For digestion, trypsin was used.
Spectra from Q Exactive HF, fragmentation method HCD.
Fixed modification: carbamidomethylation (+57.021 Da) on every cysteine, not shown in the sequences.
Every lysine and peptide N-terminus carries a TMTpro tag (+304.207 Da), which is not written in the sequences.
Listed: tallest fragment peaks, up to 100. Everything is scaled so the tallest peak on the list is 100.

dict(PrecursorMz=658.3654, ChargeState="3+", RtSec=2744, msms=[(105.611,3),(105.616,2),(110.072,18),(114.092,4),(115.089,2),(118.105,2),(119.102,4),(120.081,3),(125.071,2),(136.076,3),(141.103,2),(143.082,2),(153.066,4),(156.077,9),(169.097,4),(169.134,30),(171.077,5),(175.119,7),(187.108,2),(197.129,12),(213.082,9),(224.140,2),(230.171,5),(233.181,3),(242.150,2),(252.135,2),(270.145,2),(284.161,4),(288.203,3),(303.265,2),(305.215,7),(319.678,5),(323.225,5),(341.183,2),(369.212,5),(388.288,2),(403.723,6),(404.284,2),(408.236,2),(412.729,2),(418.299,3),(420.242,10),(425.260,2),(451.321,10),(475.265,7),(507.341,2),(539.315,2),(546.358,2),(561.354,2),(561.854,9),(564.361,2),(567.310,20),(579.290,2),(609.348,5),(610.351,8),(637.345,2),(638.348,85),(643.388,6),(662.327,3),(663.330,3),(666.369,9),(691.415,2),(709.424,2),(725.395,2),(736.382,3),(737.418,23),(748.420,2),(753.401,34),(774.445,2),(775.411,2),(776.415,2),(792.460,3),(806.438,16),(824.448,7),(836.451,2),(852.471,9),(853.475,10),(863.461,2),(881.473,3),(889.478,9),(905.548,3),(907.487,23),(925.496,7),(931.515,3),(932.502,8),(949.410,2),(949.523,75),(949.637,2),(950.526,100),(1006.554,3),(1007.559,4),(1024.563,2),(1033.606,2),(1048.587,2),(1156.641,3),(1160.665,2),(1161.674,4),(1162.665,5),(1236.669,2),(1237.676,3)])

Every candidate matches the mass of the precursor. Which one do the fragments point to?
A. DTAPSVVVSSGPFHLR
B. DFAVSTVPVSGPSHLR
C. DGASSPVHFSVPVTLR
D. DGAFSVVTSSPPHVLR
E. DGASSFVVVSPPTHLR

B.

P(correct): 99%
Fragment ions: {"110.07": "imm H", "120.08": "imm F", "169.10": "int. VS-H2O", "169.13": "int. VP-CO", "175.12": "y1", "187.11": "int. VS", "197.13": "int. VP", "284.16": "int. PVS", "288.20": "y2", "305.22": "intact tag", "341.18": "int. PVSG", "408.24": "y3-NH3", "420.24": "b1", "425.26": "y3", "475.27": "y9²⁺", "539.32": "a2", "567.31": "b2", "609.35": "y5", "610.35": "a3", "638.35": "b3", "666.37": "y6", "709.42": "a4", "736.38": "y7-NH3", "737.42": "b4", "753.40": "y7", "806.44": "b5-H2O", "824.45": "b5", "852.47": "y8", "853.48": "y8+i", "907.49": "b6-H2O", "925.50": "b6", "931.52": "y9-H2O", "932.50": "y9-NH3", "949.52": "y9", "1006.55": "b7-H2O", "1024.56": "b7", "1048.59": "y10", "1236.67": "y12"}